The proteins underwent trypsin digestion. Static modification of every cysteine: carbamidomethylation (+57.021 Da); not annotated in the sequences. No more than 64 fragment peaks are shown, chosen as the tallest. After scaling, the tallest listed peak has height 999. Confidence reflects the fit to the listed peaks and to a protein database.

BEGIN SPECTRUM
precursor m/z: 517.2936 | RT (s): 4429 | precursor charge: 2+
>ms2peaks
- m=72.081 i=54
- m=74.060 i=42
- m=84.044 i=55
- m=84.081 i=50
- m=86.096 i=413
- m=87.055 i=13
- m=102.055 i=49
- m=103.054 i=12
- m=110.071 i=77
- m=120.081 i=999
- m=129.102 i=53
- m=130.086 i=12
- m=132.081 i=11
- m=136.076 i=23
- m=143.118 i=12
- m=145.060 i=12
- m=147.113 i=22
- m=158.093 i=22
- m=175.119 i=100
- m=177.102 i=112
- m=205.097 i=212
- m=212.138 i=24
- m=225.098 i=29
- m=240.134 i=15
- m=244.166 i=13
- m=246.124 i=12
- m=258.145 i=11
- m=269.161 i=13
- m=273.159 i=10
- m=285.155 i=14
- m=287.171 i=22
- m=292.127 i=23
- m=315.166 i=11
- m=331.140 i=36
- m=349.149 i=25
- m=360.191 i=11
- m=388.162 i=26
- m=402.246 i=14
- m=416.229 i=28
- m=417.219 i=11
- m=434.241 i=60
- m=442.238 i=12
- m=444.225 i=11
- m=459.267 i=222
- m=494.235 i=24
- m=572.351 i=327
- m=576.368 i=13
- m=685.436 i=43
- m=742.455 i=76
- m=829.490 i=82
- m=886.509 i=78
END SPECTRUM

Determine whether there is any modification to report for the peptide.
No, there is none to report.

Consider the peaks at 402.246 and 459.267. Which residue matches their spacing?
It works out to 57.021, which fits glycine (G) (residue mass 57.021).

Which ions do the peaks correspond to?
86.096 immonium L/I, 87.055 immonium N, 120.081 immonium F, 145.060 int GS, 158.093 y1-NH3, 175.119 y1, 177.102 a2, 205.097 b2, 240.134 int SGI-H2O, 258.145 int SGI, 285.155 int LGN, 292.127 b3, 315.166 int GSGI, 331.140 b4-H2O, 349.149 b4, 402.246 y3, 442.238 y4-NH3, 444.225 b5-H2O, 459.267 y4, 572.351 y5, 685.436 y6, 742.455 y7, 829.490 y8, 886.509 y9

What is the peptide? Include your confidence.
#1 FGSGILGNLR | 99%